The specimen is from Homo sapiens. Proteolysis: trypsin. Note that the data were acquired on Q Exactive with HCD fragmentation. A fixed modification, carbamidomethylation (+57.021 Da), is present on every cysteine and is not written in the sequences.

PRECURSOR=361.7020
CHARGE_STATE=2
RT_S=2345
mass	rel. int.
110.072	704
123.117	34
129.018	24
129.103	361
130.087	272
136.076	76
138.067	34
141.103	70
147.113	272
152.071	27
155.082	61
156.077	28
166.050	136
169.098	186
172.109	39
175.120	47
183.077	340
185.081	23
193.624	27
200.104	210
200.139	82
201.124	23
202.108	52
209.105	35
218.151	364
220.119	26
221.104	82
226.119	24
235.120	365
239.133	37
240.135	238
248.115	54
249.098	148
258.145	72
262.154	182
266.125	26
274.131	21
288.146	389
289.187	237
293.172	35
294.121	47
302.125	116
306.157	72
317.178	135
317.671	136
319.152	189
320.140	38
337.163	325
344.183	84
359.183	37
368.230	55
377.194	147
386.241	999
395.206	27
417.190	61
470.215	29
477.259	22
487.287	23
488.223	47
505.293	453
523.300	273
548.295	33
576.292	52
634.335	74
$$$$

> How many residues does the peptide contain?
7 residues long.

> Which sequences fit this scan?
AQHPAAK, 0.98

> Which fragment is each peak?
{"147.113": "y1", "218.151": "y2", "289.187": "y3", "386.241": "y4", "193.624": "y4^2", "523.300": "y5", "262.154": "y5^2", "200.104": "b2", "337.163": "b3", "576.292": "b6", "129.103": "y1-18", "130.087": "y1-17", "200.139": "y2-18", "201.124": "y2-17", "368.230": "y4-18", "634.335": "y6-17", "317.671": "y6-17^2", "183.077": "b2-17", "319.152": "b3-18", "320.140": "b3-17", "417.190": "b4-17", "488.223": "b5-17", "172.109": "a2", "548.295": "a6", "141.103": "PA-28 internal", "169.098": "PA internal", "235.120": "HP internal", "240.135": "PAA internal", "266.125": "QH internal", "306.157": "HPA internal", "377.194": "HPAA internal", "110.072": "imm. H"}

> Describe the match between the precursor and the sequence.
Theoretical m/z = 361.7008, thus error = +3.2 ppm.

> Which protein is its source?
Phosphoenolpyruvate carboxykinase, cytosolic [GTP] (PCK1, P35558), residues 501 to 507.